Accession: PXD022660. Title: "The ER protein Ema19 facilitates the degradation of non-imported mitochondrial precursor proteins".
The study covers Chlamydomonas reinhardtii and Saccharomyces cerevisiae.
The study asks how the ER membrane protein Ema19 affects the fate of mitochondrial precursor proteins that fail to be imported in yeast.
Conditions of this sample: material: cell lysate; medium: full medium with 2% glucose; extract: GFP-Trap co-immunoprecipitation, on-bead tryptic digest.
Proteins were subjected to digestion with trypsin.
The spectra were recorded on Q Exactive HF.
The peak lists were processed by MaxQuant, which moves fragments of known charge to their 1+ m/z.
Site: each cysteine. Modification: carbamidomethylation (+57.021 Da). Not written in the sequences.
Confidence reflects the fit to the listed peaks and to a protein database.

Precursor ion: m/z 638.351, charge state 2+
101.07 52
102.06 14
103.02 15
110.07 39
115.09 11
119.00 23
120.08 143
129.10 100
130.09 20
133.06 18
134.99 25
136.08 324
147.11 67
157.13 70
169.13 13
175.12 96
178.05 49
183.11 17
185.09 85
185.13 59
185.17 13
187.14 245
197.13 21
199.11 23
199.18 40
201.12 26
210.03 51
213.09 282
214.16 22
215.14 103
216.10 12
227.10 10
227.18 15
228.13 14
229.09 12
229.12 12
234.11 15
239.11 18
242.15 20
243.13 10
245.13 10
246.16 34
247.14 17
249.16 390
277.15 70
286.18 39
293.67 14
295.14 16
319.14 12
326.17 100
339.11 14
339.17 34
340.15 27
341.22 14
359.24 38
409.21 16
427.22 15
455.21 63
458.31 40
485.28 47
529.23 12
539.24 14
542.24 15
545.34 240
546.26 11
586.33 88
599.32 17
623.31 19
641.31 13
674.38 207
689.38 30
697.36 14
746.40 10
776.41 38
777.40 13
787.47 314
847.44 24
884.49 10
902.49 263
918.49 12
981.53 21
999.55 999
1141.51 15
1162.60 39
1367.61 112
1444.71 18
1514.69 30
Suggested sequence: IYPDLESVIAR
Posterior probability: 99%
Modified residues: none; Calculated monoisotopic mass: 1274.6871 Da; Share of listed intensity explained: 67%; Cleavages seen: 10 of 10; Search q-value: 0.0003; From protein: Protein MSN5 (MSN5, P52918); Position in protein: 634-644; Taxon: Saccharomyces cerevisiae; Observed mass: 1274.687 Da
Interpreted peaks: 999.55 [y9], 249.16 [a2], 136.08 [imm. Y], 787.47 [y7], 213.09 [int. PD], 902.49 [y8], 545.34 [y5], 674.38 [y6], 215.14 [int. LE-CO], 326.17 [int. PDL], 175.12 [y1], 185.09 [int. PD-CO], 157.13 [int. IA-CO], 277.15 [b2], 455.21 [int. PDLE], 185.13 [int. IA], 458.31 [y4], 1162.60 [y10], 359.24 [y3], 246.16 [y2], 981.53 [y9-H2O], 542.24 [int. PDLES], 102.06 [imm. E], 641.31 [int. PDLESV], 884.49 [y8-H2O], 243.13 [int. LE]